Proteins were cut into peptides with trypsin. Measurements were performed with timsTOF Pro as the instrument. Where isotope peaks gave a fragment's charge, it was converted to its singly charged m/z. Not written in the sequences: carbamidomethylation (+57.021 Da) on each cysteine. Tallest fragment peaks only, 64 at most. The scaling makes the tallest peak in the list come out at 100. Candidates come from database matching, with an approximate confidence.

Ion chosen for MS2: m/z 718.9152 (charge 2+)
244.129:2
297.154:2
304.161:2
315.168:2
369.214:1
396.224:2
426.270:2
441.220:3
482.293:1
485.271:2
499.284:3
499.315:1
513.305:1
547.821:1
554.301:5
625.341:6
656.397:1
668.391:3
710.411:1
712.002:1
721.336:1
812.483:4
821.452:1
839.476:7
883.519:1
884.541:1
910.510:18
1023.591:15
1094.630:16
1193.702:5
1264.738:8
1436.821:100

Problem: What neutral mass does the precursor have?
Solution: The neutral mass is 1435.816 Da, from (m/z − 1.00728) × 2.

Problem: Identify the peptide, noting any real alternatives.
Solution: TAAVALAK[hydroxyisobutyryl]AIHER
Assignment confidence: high

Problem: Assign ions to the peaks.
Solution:
| m/z | ion |
|---|---|
| 304.161 | y2 |
| 441.220 | y3 |
| 554.301 | y4 |
| 625.341 | y5 |
| 839.476 | y6 |
| 910.510 | y7 |
| 1023.591 | y8 |
| 1094.630 | y9 |
| 547.821 | y9++ |
| 1193.702 | y10 |
| 1264.738 | y11 |
| 668.391 | y12++ |
| 244.129 | b3 |
| 812.483 | b8 |
| 883.519 | b9 |
| 821.452 | y6-H2O |
| 396.224 | b5-H2O |
| 710.411 | prec-NH3++ |
| 1436.821 | prec |

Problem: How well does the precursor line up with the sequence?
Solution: The theoretical value, m/z 718.9146, yields a relative error of +0.8 ppm.

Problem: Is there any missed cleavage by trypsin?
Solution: No missed cleavages.

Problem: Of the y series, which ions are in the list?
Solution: y2, y3, y4, y5, y6, y7, y8, y9, y10, y11 and y12.